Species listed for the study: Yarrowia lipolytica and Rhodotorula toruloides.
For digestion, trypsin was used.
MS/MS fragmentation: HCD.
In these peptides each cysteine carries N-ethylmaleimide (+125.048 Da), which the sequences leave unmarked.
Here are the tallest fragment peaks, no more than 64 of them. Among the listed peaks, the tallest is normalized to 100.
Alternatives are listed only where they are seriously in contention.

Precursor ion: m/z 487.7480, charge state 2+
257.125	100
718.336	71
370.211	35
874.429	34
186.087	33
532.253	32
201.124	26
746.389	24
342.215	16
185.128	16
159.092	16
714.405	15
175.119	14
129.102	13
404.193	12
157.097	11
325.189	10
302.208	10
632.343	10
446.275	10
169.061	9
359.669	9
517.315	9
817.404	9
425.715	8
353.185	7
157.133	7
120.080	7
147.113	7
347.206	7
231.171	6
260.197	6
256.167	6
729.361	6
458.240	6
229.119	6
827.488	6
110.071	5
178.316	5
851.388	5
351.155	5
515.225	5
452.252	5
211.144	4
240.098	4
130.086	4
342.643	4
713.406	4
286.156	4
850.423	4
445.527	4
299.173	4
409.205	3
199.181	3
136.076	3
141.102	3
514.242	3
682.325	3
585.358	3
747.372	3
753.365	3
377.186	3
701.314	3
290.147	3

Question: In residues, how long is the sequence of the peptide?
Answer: 9 residues.

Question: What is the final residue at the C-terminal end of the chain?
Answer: The residue is arginine (R).

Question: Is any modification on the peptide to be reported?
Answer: No modification to report.

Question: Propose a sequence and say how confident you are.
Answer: DLNDAVTAR [0.99]

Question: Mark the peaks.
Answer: y1 175.12 | a2 201.12 | b2 229.12 | y3 347.21 | y4 446.28 | y5 517.32 | y6 632.34 | y7-NH3 729.36 | y7 746.39

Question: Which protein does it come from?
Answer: Phospho-2-dehydro-3-deoxyheptonate aldolase (RHTO0S_19e00166g, A0A061BNH9, Rhodotorula toruloides), residues 359 to 367 (shared; other genes: 1).

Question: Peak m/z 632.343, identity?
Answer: m/z 632.343 is y6: the last 6 residues (DAVTAR), charge 1+.